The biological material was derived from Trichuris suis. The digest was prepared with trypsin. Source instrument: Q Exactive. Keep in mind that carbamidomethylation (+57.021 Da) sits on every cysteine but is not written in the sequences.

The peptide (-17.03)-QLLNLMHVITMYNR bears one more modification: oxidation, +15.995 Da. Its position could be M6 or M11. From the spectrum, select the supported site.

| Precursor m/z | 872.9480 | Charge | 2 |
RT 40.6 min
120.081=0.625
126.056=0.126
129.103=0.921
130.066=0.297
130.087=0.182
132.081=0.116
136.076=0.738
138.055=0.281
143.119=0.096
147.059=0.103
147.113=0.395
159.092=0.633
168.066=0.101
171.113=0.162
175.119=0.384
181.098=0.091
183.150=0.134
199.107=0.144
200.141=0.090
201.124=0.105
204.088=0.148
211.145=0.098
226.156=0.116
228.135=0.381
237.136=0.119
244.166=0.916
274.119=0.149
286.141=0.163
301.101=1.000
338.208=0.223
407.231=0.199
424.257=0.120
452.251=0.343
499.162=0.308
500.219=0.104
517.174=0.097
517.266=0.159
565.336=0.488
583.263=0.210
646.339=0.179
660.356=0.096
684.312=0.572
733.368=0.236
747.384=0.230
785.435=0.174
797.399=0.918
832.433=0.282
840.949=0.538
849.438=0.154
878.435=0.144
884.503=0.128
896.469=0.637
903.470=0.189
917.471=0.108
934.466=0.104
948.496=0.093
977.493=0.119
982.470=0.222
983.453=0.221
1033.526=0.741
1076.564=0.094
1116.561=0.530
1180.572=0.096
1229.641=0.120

A fit to y6 at 797.399, y7 at 896.469 and y8 at 1033.526 is obtained with M6 and not with M11. The site is M6, that is, (-17.03)-QLLNLM(+15.99)HVITMYNR.

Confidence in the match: very strong, 99%
Peak identities: 797.399 is y6; 1033.526 is y8; 136.076 is imm Y; 896.469 is y7; 684.312 is y5; 840.949 is precursor-CH4SO++; 1116.561 is y9-CH4SO; 565.336 is b5; 175.119 is y1; 452.251 is b4; 338.208 is b3; 583.263 is y4; 785.435 is b7-CH4SO; 517.266 is y8++; 849.438 is b7; 884.503 is b8-CH4SO; 1229.641 is y10-CH4SO; 424.257 is a4; 1180.572 is y9; 948.496 is b8